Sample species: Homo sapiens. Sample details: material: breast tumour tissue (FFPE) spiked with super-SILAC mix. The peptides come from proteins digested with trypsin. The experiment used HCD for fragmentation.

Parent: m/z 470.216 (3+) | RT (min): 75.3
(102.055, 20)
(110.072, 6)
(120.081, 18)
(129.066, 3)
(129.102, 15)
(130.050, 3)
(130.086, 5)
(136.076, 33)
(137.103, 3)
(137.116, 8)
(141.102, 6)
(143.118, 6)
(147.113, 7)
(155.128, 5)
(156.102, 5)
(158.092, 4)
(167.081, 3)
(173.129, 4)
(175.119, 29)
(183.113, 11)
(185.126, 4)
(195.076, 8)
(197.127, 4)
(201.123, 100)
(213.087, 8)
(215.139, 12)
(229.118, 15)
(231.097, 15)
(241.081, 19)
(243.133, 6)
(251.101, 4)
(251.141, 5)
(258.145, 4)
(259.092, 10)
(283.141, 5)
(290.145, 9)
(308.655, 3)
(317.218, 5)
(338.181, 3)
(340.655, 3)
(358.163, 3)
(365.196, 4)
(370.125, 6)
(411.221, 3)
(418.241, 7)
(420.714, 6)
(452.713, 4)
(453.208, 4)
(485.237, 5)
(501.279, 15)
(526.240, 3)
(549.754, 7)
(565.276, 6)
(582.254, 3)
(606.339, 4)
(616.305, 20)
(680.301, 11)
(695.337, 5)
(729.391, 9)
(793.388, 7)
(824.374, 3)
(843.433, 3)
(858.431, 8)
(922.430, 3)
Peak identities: E immonium at 102.06, y(1)-NH3 at 158.09, y(1) at 175.12, a(2) at 201.12, b(2) at 229.12, y(4)-CH4SO^2 at 251.14, y(4)^2 at 283.14, y(2) at 290.15, y(5)-CH4SO^2 at 308.66, y(5)^2 at 340.66, b(3) at 358.16, y(3) at 418.24, y(7)-H2O^2 at 452.71, y(7)-NH3^2 at 453.21, y(4)-CH4SO at 501.28, y(8)^2 at 526.24, y(4) at 565.28, y(9)-NH3^2 at 582.25, y(5)-CH4SO at 616.31, y(5) at 680.30, y(6)-CH4SO at 729.39, y(6) at 793.39, y(7)-CH4SO at 858.43, y(7) at 922.43
Top hit: DLEEELDM[Oxidation]KDR
Chance of being right: 99%
Alternatives: -
Mods: oxidation on M8
Elemental formula: C56H93N15O25S
Intensity explained: 51%
Cleavages seen: 9 of 10
Protein: Unconventional myosin-Vc (MYO5C, Q9NQX4)
Position in protein: 1319-1329
Species: Homo sapiens
Precursor neutral mass: 1407.626 Da